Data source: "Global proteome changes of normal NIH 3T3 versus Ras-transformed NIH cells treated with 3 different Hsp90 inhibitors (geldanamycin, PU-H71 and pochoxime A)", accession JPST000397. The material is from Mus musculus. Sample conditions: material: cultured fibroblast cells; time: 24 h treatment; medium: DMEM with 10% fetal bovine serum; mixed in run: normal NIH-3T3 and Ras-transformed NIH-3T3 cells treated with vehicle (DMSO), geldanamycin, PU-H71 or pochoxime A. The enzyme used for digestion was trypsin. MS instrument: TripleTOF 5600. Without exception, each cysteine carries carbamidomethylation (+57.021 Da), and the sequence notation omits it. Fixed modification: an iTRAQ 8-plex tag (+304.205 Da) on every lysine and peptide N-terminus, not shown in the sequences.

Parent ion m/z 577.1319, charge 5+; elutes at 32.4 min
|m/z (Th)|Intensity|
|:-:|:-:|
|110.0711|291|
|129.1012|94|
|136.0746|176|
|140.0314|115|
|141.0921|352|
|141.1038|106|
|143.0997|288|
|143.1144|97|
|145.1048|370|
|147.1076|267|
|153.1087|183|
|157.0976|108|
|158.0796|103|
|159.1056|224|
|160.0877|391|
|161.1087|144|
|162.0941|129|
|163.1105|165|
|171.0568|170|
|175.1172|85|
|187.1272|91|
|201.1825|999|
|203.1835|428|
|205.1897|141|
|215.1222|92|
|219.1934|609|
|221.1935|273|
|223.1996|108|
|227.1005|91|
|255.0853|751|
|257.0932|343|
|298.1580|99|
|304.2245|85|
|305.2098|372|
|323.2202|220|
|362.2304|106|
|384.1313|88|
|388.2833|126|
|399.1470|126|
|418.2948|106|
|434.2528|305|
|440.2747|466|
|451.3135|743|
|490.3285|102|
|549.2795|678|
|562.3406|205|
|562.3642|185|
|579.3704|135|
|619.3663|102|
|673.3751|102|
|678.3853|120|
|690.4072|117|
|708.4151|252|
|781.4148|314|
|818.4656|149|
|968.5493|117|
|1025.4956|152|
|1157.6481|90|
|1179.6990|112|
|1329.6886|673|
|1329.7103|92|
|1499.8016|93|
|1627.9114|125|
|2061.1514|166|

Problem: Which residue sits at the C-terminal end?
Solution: K, lysine.

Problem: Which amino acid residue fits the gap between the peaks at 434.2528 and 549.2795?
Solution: The two peaks differ by 115.0267; this matches aspartate (D), residue mass 115.0269.

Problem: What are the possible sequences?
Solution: EDLRLPEGDLGKEIEQK
ID confidence: confident, 99%

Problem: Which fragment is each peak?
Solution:
305.2098,intact tag
399.1470,internal-PEGD
434.2528,b1
451.3135,y1
549.2795,b2
562.3406,y2-NH3
579.3704,y2
619.3663,internal-GKE
690.4072,y3-H2O
708.4151,y3
818.4656,b4
1157.6481,b7
1329.6886,b9
1499.8016,b11
2061.1514,b13

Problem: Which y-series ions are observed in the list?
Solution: y1, y2 and y3.